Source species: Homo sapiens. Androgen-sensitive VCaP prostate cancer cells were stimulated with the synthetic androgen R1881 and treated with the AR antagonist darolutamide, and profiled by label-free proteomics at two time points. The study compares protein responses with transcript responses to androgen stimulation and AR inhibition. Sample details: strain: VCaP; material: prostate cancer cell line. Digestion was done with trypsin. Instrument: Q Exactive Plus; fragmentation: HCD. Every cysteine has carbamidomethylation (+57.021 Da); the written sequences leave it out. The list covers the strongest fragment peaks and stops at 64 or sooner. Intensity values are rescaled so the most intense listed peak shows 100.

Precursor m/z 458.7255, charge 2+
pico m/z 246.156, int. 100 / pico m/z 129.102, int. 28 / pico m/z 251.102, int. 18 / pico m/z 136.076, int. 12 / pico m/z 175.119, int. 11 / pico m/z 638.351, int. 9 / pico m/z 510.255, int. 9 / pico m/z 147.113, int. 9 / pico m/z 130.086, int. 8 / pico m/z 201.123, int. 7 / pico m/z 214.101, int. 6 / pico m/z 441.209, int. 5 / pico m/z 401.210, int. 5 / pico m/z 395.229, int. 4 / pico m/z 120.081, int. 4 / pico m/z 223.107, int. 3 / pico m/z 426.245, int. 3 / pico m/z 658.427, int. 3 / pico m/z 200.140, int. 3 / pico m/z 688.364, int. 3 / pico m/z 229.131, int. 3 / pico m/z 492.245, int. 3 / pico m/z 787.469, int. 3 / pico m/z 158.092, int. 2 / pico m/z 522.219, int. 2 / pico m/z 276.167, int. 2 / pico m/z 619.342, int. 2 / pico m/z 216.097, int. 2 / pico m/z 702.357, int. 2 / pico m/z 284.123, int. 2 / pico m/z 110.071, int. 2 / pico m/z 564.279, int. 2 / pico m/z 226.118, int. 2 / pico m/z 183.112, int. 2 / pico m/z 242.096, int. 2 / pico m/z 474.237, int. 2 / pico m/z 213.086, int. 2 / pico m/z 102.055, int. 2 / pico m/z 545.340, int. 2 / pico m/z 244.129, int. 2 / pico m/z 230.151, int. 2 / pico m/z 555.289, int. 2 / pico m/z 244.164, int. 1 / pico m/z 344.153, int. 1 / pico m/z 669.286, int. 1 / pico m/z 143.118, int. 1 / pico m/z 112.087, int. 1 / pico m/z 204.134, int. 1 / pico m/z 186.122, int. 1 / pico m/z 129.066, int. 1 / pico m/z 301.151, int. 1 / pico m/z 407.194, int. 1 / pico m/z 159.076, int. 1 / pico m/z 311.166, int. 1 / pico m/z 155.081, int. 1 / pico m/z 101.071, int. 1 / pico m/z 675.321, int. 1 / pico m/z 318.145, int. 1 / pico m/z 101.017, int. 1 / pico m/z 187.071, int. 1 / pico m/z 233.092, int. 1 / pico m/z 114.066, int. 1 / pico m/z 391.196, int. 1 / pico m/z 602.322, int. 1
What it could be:
1) DYKDFTK | 0.99
Formula: C42H61N9O14 | Calculated mass: 915.4338 Da | Precursor mass error: +2.9 ppm | Intensity explained: 36% | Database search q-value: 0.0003 | Protein: Synergin gamma (SYNRG, Q9UMZ2) | Species: Homo sapiens | Observed mass: 915.436 Da | Residues the ladder does not order: none
Fragment annotation: F immonium (120.08) | y1-H2O+ (129.10) | y1-NH3+ (130.09) | Y immonium (136.08) | y1+ (147.11) | y2-H2O+ (230.15) | a2+ (251.10) | y5-NH3++ (311.17) | internal-KDF (391.20) | y3+ (395.23) | y6++ (401.21) | b3+ (407.19) | y4-H2O+ (492.25) | y4+ (510.26) | b4+ (522.22) | y5+ (638.35) | b5+ (669.29)